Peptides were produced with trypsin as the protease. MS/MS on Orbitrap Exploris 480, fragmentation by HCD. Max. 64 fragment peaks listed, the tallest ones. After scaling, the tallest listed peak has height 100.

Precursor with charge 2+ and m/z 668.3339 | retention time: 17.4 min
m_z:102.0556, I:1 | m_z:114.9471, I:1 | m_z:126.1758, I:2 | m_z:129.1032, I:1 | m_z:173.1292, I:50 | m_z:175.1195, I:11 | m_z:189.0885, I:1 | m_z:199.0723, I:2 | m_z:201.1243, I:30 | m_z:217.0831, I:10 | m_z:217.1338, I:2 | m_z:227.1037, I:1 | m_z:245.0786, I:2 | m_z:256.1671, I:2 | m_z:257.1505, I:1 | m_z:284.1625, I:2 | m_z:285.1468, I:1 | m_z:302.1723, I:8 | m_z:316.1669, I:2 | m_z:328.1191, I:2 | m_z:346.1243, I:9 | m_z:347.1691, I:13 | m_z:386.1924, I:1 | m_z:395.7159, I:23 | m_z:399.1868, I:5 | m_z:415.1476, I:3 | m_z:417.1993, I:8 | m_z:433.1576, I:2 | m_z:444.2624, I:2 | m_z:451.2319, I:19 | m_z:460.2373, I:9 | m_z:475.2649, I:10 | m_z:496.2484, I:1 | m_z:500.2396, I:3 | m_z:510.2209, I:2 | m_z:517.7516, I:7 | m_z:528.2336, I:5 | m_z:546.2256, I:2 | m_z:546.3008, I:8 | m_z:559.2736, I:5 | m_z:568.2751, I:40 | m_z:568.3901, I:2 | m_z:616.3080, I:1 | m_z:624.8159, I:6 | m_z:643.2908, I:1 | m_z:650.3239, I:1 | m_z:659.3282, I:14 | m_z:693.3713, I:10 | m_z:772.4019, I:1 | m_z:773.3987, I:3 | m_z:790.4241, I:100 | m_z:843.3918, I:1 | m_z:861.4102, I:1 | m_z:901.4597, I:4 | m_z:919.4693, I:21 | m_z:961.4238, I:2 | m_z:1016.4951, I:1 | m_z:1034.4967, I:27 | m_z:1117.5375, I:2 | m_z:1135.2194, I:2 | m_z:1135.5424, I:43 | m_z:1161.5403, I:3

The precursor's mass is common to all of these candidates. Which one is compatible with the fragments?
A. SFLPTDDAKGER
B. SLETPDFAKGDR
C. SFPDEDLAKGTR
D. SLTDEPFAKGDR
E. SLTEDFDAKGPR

Best fit: D

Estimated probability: 99%
Peak identities:
- immonium E, 102.0556
- a2, 173.1292
- y1, 175.1195
- int(TD-28), 189.0885
- int(TD-18), 199.0723
- b2, 201.1243
- int(TD), 217.0831
- int(EP), 227.1037
- int(DE), 245.0786
- b3-18, 284.1625
- b3, 302.1723
- int(PFA), 316.1669
- int(TDE), 346.1243
- y3, 347.1691
- y7^2+, 395.7159
- b4-18, 399.1868
- b4, 417.1993
- int(PFAK), 444.2624
- y8-18^2+, 451.2319
- y8^2+, 460.2373
- y4, 475.2649
- y9^2+, 517.7516
- b5-18, 528.2336
- y5, 546.3008
- y10-18^2+, 559.2736
- y10^2+, 568.2751
- y11-17^2+, 616.3080
- y11^2+, 624.8159
- b6, 643.2908
- precursor-18^2+, 659.3282
- y6, 693.3713
- y7-17, 773.3987
- y7, 790.4241
- b8-18, 843.3918
- b8, 861.4102
- y8-18, 901.4597
- y8, 919.4693
- y9, 1034.4967
- y10-18, 1117.5375
- y10, 1135.5424
- b11, 1161.5403